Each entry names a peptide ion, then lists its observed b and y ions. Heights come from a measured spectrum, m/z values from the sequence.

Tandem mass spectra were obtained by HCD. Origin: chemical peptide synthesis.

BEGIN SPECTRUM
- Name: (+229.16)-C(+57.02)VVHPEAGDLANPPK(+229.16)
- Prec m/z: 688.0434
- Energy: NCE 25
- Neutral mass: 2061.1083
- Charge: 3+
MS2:
285.694	0.269 y3^2
363.202	0.038 b4^2
376.276	0.154 y1
473.328	0.231 y2
476.250	0.154 b6^2
511.768	0.115 b7^2
540.279	0.077 b8^2
570.381	0.923 y3
588.338	0.077 b3
597.792	0.654 b9^2
654.334	0.577 b10^2
669.367	0.192 y11^2
684.424	0.346 y4
689.853	0.654 b11^2
725.397	0.346 b4
746.874	1.000 b12^2
755.461	0.192 y5
795.401	0.115 b13^2
868.545	0.077 y6
1492.742	0.077 b12
END SPECTRUM

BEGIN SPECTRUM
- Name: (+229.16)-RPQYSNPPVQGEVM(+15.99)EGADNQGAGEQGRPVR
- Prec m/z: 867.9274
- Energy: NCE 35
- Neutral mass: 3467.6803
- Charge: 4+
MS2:
175.119	0.240 y1
193.639	0.010 b1^2
292.685	0.020 y5^2
306.195	0.020 b3^2
356.714	0.120 y6^2
371.240	0.260 y3
386.271	0.160 b1
387.727	0.030 b4^2
421.236	0.010 y7^2
431.243	0.090 b5^2
449.746	0.020 y8^2
483.324	0.010 b2
485.265	0.030 y9^2
488.264	0.840 b6^2
513.776	0.080 y10^2
527.341	0.010 y4
536.790	0.860 b7^2
577.805	0.050 y11^2
584.363	0.020 y5
585.317	0.220 b8^2
611.383	0.020 b3
634.826	1.000 y12^2
692.340	0.060 y13^2
698.880	0.230 b10^2
712.421	0.070 y6
727.391	0.110 b11^2
756.369	0.310 y15^2
774.446	0.030 b4
791.912	0.340 b12^2
820.890	0.150 y16^2
832.063	0.090 y24^3
841.464	0.120 y7
861.478	0.110 b5
894.408	0.050 y17^2
914.964	0.020 b14^2
943.942	0.040 y18^2
969.522	0.020 y9
975.521	0.940 b6
979.486	0.020 b15^2
1008.464	0.030 y19^2
1026.544	0.050 y10
1036.974	0.070 y20^2
1072.574	0.020 b7
1101.028	0.080 b18^2
1150.538	0.040 y22^2
1158.050	0.020 b19^2
1199.064	0.080 y23^2
1247.591	0.030 y24^2
1268.645	0.180 y12
1396.753	0.040 b10
1511.731	0.020 y15
1582.818	0.050 b12
END SPECTRUM

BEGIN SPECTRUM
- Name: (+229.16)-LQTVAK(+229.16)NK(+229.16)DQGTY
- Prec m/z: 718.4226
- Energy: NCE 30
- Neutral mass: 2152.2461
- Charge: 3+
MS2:
182.081	0.111 y1
283.129	0.056 y2
343.254	1.000 b1
468.209	0.056 y4
471.313	0.500 b2
550.366	0.333 b6^2
572.361	0.333 b3
607.387	0.167 b7^2
671.429	0.333 b4
706.401	0.278 y8^2
741.919	0.444 y9^2
786.016	0.056 b8^2
791.454	0.222 y10^2
841.978	0.389 y11^2
843.529	0.278 b9^2
906.007	0.666 y12^2
940.494	0.111 y6
1054.537	0.222 y7
END SPECTRUM

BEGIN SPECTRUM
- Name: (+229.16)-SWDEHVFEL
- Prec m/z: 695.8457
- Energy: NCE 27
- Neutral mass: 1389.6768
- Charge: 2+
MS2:
261.145	0.030 y2
408.213	0.080 y3
442.709	1.000 b5^2
492.243	0.910 b6^2
507.281	0.030 y4
565.777	0.520 b7^2
618.308	0.170 b3
630.298	0.960 b8^2
644.340	0.020 y5
747.351	0.160 b4
773.383	0.040 y6
884.410	0.180 b5
983.478	0.190 b6
1130.547	0.020 b7
END SPECTRUM

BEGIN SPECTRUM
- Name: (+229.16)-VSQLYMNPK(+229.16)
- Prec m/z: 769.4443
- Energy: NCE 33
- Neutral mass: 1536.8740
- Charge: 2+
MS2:
329.239	0.410 b1
376.276	0.290 y1
416.271	0.200 b2
473.328	1.000 y2
544.329	0.410 b3
587.371	0.230 y3
657.413	0.400 b4
718.412	0.240 y4
820.477	0.370 b5
881.475	0.370 y5
951.517	0.290 b6
994.559	0.160 y6
1065.560	0.540 b7
1209.650	0.380 y8
END SPECTRUM

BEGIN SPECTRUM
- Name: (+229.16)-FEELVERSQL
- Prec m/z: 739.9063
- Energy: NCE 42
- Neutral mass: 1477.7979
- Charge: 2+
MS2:
132.102	0.060 y1
260.160	0.040 y2
347.193	0.040 y3
377.239	0.420 b1
487.269	0.040 y8^2
503.294	0.350 y4
506.281	0.450 b2
566.814	0.160 b7^2
610.330	0.060 b8^2
632.336	0.070 y5
635.324	1.000 b3
674.359	0.060 b9^2
748.408	0.790 b4
844.489	0.150 y7
847.476	0.350 b5
973.531	0.130 y8
976.519	0.150 b6
1102.574	0.110 y9
END SPECTRUM

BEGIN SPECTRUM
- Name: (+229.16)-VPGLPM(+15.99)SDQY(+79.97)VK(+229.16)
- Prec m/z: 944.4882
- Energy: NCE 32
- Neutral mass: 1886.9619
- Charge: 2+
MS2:
329.239	1.000 b1
376.276	0.220 y1
426.291	0.020 b2
475.344	0.070 y2
483.313	0.080 b3
596.397	0.270 b4
646.793	0.130 y8^2
718.374	0.040 y3
780.373	0.170 y11^2
846.432	0.040 y4
961.459	0.030 y5
1042.544	0.020 b8
1048.491	0.050 y6
1292.579	0.050 y8
1559.738	0.060 y11
END SPECTRUM

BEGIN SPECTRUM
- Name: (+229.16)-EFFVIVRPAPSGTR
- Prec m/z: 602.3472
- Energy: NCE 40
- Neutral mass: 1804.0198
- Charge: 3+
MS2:
175.119	0.660 y1
259.140	0.140 y5^2
276.167	0.030 y2
333.188	0.050 y3
343.185	0.020 y7^2
359.213	0.350 b1
420.220	0.050 y4
421.236	0.060 y8^2
470.770	0.040 y9^2
506.281	0.390 b2
517.273	0.310 y5
527.312	0.040 y10^2
560.839	0.200 b7^2
576.846	0.040 y11^2
588.310	0.100 y6
609.366	0.030 b8^2
644.884	0.130 b9^2
650.380	0.060 y12^2
653.350	0.680 b3
685.363	1.000 y7
693.411	0.020 b10^2
723.914	0.180 y13^2
736.927	0.050 b11^2
752.418	0.680 b4
765.438	0.100 b12^2
815.961	0.080 b13^2
865.502	0.240 b5
964.570	0.060 b6
END SPECTRUM

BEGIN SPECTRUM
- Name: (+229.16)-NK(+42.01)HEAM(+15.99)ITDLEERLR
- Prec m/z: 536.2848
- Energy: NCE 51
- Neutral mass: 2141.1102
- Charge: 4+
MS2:
175.119	0.530 y1
222.656	0.150 y3^2
287.177	0.330 y4^2
288.203	0.230 y2
326.192	0.500 b3^2
344.213	0.590 b1
382.216	0.040 y9^3
390.714	0.550 b4^2
408.240	0.500 y6^2
426.232	0.290 b5^2
444.304	0.050 y3
465.754	0.170 y7^2
514.319	1.000 b2
516.278	0.060 y8^2
572.820	0.050 y9^2
573.347	0.060 y4
651.378	0.170 b3
702.389	0.040 y5
780.420	0.040 b4
851.457	0.040 b5
END SPECTRUM

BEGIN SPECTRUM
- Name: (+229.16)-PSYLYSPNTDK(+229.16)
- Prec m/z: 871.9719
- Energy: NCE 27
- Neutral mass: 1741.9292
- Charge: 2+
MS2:
376.276	1.000 y1
577.318	0.333 b3
690.402	0.333 b4
803.446	0.500 y5
853.466	0.333 b5
890.478	0.333 y6
940.498	0.333 b6
1053.541	0.333 y7
1367.668	0.167 b10
END SPECTRUM

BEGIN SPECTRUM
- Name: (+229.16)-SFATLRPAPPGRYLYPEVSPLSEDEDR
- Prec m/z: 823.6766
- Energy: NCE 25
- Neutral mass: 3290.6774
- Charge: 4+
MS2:
175.119	0.730 y1
290.146	0.490 y2
317.202	0.040 b1
419.188	0.560 y3
453.274	1.000 b6^2
480.717	0.070 y8^2
494.291	0.050 b12^3
524.233	0.050 y9^2
534.215	0.160 y4
535.308	0.040 b3
537.319	0.050 b8^2
548.646	0.050 b13^3
586.340	0.050 b14^3
636.355	0.070 b4
640.695	0.140 b15^3
686.815	0.090 y12^2
716.060	0.220 b17^3
740.359	0.060 y19^3
749.083	0.140 b18^3
750.290	0.090 y6
778.093	0.160 b19^3
796.389	0.040 y21^3
848.139	0.100 b21^3
920.164	0.160 b23^3
958.506	0.440 b24^3
992.501	0.100 y26^3
1001.520	0.220 b25^3
1039.863	0.420 b26^3
1110.034	0.130 y19^2
1146.527	0.190 y10
1194.079	0.480 y21^2
1372.623	0.140 y12
END SPECTRUM

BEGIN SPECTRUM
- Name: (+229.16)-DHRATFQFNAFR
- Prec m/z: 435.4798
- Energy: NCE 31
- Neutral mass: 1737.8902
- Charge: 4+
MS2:
175.119	0.260 y1
197.116	0.010 y3^2
237.136	0.010 b4^3
270.819	0.050 b5^3
319.682	0.070 b3^2
319.842	0.010 b6^3
322.187	0.230 y2
345.197	0.340 b1
355.201	0.050 b4^2
362.528	0.050 b7^3
393.224	0.450 y3
405.725	0.450 b5^2
479.259	0.600 b6^2
507.267	0.550 y4
543.288	1.000 b7^2
616.822	0.120 b8^2
654.336	0.230 y5
673.844	0.060 b9^2
929.463	0.010 y7
957.510	0.020 b6
1085.569	0.010 b7
END SPECTRUM